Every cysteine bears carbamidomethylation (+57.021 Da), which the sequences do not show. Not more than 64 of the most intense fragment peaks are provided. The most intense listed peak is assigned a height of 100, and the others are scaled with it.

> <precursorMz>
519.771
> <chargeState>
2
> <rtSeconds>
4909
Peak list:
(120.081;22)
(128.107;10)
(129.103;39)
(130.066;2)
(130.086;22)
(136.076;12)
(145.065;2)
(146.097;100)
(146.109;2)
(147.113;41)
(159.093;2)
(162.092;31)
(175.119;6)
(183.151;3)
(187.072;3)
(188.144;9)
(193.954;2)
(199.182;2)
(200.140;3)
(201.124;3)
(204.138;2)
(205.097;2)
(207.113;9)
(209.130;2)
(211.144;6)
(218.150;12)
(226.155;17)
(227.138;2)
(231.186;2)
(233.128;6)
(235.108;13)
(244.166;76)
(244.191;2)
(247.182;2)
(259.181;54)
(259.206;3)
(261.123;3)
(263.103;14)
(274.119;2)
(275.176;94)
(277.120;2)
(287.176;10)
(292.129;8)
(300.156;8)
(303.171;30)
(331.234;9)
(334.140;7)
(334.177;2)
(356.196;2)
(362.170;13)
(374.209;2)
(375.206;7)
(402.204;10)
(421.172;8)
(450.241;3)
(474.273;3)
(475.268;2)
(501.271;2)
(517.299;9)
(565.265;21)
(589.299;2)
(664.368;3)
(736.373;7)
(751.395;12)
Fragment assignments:
- 147.113: y1
- 244.166: y2
- 375.206: y3
- 474.273: y4
- 589.299: y5
- 736.373: y6
- 303.171: b2
- 450.241: b3
- 565.265: b4
- 129.103: y1-H2O
- 130.086: y1-NH3
- 226.155: y2-H2O
- 227.138: y2-NH3
- 162.092: a1
- 275.176: a2
- 235.108: int. FD-CO
- 263.103: int. FD
- 362.170: int. FDV
- 120.081: immonium F
- 136.076: immonium Y
Proposed peptide: [Delta:H(2)C(2)]-YLFDVMPK
Conf.: 0.90
PTMs: an acetaldehyde adduct on the N-terminus; Theoretical neutral mass: 1037.5256 Da; Explained intensity: 57%; Bond coverage: 6 of 7; Source protein: Pyruvate-ferredoxin oxidoreductase (TDE_2198, Q73KL9); Location: 312-319; Organism: Treponema denticola; Observed mass: 1037.527 Da; Order not shown by the fragments: Y1-L2

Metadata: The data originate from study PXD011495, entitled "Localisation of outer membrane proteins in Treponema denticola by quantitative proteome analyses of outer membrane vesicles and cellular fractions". The sample derives from Treponema denticola ATCC 35405. Sample conditions: strain: ATCC 35405. Digestion was done with trypsin. Fragmentation: HCD; instrument: Q Exactive.